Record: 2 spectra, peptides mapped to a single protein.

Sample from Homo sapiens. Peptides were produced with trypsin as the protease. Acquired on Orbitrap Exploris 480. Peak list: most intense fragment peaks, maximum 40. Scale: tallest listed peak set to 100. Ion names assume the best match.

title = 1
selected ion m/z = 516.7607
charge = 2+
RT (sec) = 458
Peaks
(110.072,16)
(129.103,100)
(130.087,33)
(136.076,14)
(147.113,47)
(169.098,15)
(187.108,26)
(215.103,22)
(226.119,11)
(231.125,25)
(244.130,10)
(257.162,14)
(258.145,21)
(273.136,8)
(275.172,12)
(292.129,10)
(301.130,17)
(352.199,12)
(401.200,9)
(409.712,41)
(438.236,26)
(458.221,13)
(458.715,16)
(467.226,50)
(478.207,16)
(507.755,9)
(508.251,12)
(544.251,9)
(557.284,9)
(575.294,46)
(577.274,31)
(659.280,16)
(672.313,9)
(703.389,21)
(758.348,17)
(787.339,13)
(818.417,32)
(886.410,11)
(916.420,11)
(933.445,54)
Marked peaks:
| m/z | ion |
|---|---|
| 110.072 | imm. H |
| 129.103 | y1-H2O |
| 130.087 | y1-NH3 |
| 136.076 | imm. Y |
| 147.113 | y1 |
| 187.108 | a2 |
| 215.103 | b2 |
| 244.130 | int DK |
| 257.162 | y2-H2O |
| 258.145 | y2-NH3 |
| 273.136 | int HY-CO |
| 275.172 | y2 |
| 292.129 | int YQ |
| 301.130 | int HY |
| 352.199 | y5++ |
| 401.200 | y6-NH3++ |
| 409.712 | y6++ |
| 438.236 | y3 |
| 458.221 | b4 |
| 458.715 | y7-NH3++ |
| 467.226 | y7++ |
| 507.755 | precursor-H2O++ |
| 508.251 | precursor-NH3++ |
| 544.251 | int DKHY |
| 557.284 | y4-H2O |
| 575.294 | y4 |
| 577.274 | b5-H2O |
| 703.389 | y5 |
| 758.348 | b6 |
| 818.417 | y6 |
| 886.410 | b7 |
| 916.420 | y7-NH3 |
| 933.445 | y7 |
Putative peptide: VDDKHYQK [99%]

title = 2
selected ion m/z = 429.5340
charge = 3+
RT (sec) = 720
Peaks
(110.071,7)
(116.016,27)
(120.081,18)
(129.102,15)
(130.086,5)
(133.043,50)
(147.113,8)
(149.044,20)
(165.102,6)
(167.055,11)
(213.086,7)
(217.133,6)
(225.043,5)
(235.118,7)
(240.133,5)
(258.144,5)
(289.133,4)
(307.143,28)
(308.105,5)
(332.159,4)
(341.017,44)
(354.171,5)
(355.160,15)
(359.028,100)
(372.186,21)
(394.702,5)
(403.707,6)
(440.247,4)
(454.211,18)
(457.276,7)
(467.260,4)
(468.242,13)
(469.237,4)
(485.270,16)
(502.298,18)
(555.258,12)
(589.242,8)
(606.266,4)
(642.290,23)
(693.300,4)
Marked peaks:
| m/z | ion |
|---|---|
| 120.081 | imm. F |
| 129.102 | y1-H2O |
| 130.086 | y1-NH3 |
| 133.043 | imm. C(cam) |
| 147.113 | y1 |
| 240.133 | b2-H2O |
| 258.144 | b2 |
| 289.133 | y2-H2O |
| 307.143 | y2 |
| 355.160 | b3-NH3 |
| 372.186 | b3 |
| 454.211 | y3 |
| 457.276 | a4 |
| 467.260 | b4-H2O |
| 468.242 | b4-NH3 |
| 485.270 | b4 |
| 555.258 | y4 |
| 642.290 | y5 |
Putative peptide: KENLC[Carbamidomethyl]STFC[Carbamidomethyl]K [99%]

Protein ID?
Alpha-S2-casein (CSN1S2, P02663, Bos taurus).

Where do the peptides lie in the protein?
KENLCSTFCK (47-56), VDDKHYQK (88-95).

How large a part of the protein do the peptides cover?
Coverage 8% (18/222 residues).